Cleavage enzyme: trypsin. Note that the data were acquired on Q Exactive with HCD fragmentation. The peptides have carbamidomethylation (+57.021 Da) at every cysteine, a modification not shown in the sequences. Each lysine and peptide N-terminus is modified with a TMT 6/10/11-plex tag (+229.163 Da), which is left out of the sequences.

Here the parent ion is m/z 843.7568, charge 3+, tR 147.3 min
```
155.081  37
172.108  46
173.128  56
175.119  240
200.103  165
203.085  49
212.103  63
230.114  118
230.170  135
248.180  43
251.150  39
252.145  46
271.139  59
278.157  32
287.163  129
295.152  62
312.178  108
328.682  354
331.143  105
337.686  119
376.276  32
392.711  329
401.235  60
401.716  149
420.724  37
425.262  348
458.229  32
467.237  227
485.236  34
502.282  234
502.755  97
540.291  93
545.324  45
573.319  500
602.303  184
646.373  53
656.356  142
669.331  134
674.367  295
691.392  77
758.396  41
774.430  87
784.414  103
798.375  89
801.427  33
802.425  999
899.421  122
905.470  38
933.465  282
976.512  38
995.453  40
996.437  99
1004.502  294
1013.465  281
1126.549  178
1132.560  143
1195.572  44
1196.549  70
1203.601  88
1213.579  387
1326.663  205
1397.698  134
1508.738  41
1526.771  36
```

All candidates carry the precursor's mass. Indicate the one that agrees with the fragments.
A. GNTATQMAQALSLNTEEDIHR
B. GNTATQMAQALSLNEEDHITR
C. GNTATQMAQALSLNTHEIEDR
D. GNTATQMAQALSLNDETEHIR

A fits best.

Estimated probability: 99%
Fragment matches:
ion	m/z
y1+	175.119
y2+	312.178
y3+	425.262
y4+	540.291
y5+	669.331
y6+	798.375
y7+	899.421
y8+	1013.465
y9+	1126.549
y10+	1213.579
y11+	1326.663
y12+	1397.698
b2+	401.235
b3+	502.282
b4+	573.319
b5+	674.367
b6+	802.425
b7+	933.465
b8+	1004.502
b9+	1132.560
b10+	1203.601
y2-NH3+	295.152
y8-H2O+	995.453
y8-NH3+	996.437
y10-H2O+	1195.572
y10-NH3+	1196.549
y13-NH3+	1508.738
b5-H2O+	656.356
b6-H2O+	784.414
a4+	545.324
a5+	646.373
a6+	774.430
a7+	905.470
a8+	976.512
int(AQ-CO)	172.108
int(AQ)	200.103
int(MA)	203.085
int(TQ-H2O)	212.103
int(TQ)	230.114
int(IH)	251.150
int(AQA)	271.139
int(QMA)	331.143
intact tag	230.170